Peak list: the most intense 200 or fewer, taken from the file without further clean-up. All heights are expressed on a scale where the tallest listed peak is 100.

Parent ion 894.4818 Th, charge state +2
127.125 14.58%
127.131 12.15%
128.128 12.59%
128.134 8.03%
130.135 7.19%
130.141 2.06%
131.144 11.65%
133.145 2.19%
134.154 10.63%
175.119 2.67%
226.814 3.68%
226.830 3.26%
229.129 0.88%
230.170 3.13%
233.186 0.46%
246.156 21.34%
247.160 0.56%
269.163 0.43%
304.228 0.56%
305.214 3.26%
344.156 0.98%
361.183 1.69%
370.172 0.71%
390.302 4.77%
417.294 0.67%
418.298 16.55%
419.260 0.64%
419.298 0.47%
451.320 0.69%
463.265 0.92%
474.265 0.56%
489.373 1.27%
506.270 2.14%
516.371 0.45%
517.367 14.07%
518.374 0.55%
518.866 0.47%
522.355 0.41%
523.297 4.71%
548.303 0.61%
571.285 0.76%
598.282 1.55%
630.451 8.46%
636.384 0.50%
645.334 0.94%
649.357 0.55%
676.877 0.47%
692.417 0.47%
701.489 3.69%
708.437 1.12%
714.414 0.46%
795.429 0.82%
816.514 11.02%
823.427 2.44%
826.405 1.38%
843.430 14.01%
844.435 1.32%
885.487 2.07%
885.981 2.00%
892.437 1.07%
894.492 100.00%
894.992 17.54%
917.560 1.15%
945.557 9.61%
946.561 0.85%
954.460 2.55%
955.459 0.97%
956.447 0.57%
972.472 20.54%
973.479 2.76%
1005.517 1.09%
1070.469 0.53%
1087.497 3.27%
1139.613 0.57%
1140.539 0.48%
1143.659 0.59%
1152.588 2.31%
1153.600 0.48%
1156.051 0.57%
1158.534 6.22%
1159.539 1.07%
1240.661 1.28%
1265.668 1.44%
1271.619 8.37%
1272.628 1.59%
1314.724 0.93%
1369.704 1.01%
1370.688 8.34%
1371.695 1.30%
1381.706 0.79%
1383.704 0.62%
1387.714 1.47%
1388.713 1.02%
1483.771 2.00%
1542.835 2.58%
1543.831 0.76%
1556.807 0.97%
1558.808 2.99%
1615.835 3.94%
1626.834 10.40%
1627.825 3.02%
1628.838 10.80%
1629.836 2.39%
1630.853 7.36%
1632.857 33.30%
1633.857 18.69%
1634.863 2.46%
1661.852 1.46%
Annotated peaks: tag reporter 127.13, tag reporter 128.13, tag reporter 127.13, tag reporter 131.14, tag reporter 134.15, tag reporter 128.13, tag reporter 130.14, y5 523.30, intact tag 305.21, y1 175.12, b7 1152.59, tag reporter 133.15, y5-NH3 506.27, prec-H2O(2+) 885.49, tag reporter 130.14, prec-H2O(2+) M+1 885.98, b8 1265.67, y11 1240.66, b6 1005.52, b5 892.44, y12 1369.70, b1 419.26, b2 548.30, y10 1139.61, b3 649.36, y6 636.38, b7 M+1 1153.60
Peptide: [TMTpro]-NETNELFIPPGPR
Probability: 90%
Formula: C74[13C]7H127N19[15N]2O24 | Calculated mass: 1786.9538 Da | Bond coverage: 8 of 12 | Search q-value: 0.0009 | Order not fixed by the main ion series: N4-E5, P9-P12

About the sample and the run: The protein sample was treated with trypsin for digestion. Analysis was carried out on Orbitrap Fusion Lumos.